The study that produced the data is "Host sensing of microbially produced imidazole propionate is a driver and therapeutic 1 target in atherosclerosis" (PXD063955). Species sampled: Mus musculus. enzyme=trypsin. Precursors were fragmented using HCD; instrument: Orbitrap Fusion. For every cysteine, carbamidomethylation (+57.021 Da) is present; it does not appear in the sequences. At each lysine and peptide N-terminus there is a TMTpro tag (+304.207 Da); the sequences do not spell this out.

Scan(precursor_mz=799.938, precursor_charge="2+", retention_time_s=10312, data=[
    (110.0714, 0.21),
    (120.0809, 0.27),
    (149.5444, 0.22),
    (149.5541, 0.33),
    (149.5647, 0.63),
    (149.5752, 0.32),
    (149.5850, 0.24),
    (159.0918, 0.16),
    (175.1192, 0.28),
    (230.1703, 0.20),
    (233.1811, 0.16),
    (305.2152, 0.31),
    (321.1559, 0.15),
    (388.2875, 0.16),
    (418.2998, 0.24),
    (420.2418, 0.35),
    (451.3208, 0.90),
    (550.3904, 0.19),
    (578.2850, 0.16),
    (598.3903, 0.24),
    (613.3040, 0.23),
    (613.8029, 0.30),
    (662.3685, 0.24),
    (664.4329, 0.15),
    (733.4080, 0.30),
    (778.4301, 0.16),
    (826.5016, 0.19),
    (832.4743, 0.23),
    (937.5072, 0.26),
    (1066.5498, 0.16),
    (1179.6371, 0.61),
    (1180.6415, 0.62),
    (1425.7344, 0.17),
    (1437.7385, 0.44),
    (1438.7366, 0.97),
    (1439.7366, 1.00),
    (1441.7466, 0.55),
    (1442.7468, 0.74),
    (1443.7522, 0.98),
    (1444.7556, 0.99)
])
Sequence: DLEAVTSQLYR
Certainty: 0.99
Modified residues: only the fixed ones | Elemental formula: C64[13C]7H116N16[15N]2O23 | Cleavages seen: 6 of 10 | Species: Mus musculus | Neutral mass: 1597.861 Da | Order not shown by the fragments: T6-Y10
Peak labels: [(1180.6415, "y10 iso1"), (1179.6371, "y10"), (420.2418, "b1"), (305.2152, "cleaved tag"), (733.4080, "b4"), (175.1192, "y1"), (937.5072, "y8"), (662.3685, "b3"), (832.4743, "b5"), (1066.5498, "y9"), (321.1559, "y2-NH3")]